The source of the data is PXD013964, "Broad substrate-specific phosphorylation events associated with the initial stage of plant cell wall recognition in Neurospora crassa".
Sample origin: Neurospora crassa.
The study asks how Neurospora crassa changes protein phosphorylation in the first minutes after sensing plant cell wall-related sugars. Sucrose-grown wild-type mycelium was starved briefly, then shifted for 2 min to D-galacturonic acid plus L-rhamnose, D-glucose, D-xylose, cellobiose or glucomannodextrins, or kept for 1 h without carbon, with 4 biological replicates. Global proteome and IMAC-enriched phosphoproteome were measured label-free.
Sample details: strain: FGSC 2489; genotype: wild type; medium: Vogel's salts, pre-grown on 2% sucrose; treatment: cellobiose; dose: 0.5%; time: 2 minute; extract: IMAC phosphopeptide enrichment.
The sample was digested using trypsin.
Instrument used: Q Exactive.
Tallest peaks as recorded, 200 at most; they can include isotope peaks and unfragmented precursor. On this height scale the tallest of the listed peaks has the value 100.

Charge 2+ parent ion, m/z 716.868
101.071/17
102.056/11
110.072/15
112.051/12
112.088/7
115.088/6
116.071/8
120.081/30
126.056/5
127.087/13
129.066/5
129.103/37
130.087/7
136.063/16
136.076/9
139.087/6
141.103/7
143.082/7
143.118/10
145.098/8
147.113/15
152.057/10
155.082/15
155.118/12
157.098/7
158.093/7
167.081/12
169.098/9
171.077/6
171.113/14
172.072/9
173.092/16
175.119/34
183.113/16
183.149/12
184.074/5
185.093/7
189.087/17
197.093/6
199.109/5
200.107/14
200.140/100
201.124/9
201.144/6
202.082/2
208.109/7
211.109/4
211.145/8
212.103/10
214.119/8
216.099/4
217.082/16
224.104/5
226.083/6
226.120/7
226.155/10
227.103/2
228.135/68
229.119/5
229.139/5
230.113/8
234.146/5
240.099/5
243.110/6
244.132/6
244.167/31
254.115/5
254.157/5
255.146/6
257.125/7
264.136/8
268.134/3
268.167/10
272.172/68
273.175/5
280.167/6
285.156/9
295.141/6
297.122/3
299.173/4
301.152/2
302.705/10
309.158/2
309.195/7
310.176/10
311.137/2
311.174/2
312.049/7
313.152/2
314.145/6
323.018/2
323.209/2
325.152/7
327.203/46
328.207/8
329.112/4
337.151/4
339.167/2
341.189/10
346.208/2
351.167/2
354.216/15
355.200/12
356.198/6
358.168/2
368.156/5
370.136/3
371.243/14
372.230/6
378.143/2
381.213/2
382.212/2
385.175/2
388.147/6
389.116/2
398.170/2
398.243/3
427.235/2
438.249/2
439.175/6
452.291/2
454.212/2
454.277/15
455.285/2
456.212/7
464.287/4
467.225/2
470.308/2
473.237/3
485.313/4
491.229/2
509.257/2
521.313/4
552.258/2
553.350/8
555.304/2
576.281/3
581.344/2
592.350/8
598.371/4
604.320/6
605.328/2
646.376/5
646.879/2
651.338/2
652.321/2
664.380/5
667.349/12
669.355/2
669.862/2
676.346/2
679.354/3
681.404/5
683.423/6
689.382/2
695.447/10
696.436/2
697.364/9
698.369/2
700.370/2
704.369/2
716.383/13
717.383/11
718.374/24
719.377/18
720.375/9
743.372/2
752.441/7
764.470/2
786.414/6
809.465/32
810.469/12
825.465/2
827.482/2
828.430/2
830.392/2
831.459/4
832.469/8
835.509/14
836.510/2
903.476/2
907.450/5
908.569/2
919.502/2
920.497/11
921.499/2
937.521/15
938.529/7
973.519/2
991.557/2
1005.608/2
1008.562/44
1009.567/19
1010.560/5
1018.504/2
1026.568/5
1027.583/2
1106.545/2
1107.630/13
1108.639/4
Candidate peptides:
#1 NLVAQGAQVLS(ph)PR | secure, 99%
Chemical formula: C58H102N19O21P | Intensity explained: 36% | Bond coverage: 7 of 12 | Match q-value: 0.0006 | Protein: Uncharacterized protein (NCU01597, Q1K563) | Species: Neurospora crassa
Interpreted peaks: 175.119 = y1 +R; 272.172 = y2 +P; 439.175 = y3 +S(ph); 552.258 = y4 +L; 1106.545 = y10; 228.135 = b2 +NL; 327.203 = b3 +V; 398.243 = b4 +A; 158.093 = y1-NH3; 255.146 = y2-NH3; 454.277 = y4-H3PO4; 553.350 = y5-H3PO4; 681.404 = y6-H3PO4; 752.441 = y7-H3PO4; 809.465 = y8-H3PO4; 937.521 = y9-H3PO4; 1008.562 = y10-H3PO4; 1107.630 = y11-H3PO4; 651.338 = y12-NH3++; 211.109 = b2-NH3; 309.195 = b3-H2O; 310.176 = b3-NH3; 381.213 = b4-NH3; 200.140 = a2; 257.125 = int. AQG; 299.173 = int. VAQ; 378.143 = int. LS(ph)P; 101.071 = Imm-Q; 112.088 = Imm-R-NH3; 201.144 = a2 isotope; 229.139 = b2 isotope; 273.175 = y2 isotope; 328.207 = b3 isotope; 455.285 = y4-H3PO4 isotope; 810.469 = y8-H3PO4 isotope; 938.529 = y9-H3PO4 isotope; 1009.567 = y10-H3PO4 isotope; 1108.639 = y11-H3PO4 isotope